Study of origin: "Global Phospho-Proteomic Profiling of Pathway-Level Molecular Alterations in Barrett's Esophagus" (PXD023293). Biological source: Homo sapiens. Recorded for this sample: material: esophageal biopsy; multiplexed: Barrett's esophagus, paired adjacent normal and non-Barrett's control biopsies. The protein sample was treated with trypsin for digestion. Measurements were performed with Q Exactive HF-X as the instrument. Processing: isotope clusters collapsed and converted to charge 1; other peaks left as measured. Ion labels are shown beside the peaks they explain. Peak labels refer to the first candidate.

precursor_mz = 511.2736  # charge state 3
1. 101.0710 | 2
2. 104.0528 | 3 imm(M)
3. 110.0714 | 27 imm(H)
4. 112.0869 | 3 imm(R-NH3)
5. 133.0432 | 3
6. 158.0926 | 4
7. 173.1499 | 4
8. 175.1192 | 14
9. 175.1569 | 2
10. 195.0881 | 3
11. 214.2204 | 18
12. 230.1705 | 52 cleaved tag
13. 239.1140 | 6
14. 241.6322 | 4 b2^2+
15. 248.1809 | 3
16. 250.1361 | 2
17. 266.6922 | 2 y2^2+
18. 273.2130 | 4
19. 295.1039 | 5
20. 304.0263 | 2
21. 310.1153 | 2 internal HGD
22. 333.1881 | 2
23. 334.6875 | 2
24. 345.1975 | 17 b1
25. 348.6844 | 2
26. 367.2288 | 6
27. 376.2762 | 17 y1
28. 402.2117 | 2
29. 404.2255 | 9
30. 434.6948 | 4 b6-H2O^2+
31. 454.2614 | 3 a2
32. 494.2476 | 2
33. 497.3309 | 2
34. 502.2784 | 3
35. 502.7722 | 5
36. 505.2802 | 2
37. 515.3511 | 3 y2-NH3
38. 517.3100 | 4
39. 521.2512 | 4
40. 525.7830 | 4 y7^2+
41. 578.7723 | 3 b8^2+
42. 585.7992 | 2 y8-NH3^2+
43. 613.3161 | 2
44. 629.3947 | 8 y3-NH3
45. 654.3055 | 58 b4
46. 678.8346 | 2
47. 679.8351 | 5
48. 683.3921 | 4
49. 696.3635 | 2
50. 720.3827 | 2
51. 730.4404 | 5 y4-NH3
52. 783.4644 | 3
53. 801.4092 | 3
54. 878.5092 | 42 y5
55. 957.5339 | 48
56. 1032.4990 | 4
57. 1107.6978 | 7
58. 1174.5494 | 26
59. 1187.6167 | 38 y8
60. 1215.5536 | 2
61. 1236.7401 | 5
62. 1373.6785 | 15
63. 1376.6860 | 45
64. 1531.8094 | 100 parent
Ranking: {"(tmt)-DHGDMTNRK(tmt)": 0.95}
Modifications: a TMT 6/10/11-plex tag on the N-terminus and a TMT 6/10/11-plex tag on K9
Precursor mass error: +0.7 ppm
Intensity explained: 57%
Bonds covered: 5 of 8
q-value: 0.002
Protein match: Pre-mRNA-processing-splicing factor 8 (PRPF8, Q6P2Q9)
Protein positions: 72-80
Species: Homo sapiens
Order not shown by the fragments: G3-D4, M5-N7